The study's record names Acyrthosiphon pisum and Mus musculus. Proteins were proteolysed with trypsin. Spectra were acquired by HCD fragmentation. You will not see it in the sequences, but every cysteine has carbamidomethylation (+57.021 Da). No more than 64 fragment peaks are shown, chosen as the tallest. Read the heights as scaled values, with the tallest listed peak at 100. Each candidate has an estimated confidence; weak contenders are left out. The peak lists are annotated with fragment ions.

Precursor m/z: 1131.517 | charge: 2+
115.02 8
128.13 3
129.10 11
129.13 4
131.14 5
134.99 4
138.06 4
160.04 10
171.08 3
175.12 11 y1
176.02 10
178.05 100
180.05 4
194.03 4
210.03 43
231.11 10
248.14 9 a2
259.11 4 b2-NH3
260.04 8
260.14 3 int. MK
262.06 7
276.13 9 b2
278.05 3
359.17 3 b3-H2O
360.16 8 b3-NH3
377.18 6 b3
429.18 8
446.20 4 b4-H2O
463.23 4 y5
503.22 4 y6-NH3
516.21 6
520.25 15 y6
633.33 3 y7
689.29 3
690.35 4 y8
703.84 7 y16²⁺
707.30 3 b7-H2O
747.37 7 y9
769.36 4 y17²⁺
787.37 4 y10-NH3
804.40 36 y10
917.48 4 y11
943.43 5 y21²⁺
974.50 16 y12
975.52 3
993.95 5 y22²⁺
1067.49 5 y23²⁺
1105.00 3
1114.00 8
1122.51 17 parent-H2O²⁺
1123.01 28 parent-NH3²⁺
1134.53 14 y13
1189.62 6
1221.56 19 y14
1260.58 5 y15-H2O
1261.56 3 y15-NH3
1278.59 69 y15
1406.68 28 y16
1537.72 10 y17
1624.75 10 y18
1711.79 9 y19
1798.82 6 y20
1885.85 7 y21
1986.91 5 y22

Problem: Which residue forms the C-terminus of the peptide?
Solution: R, that is, arginine.

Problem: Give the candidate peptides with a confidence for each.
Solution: QFTSSSSMKGSCGIGGGIGGGSSR (very high, 99%)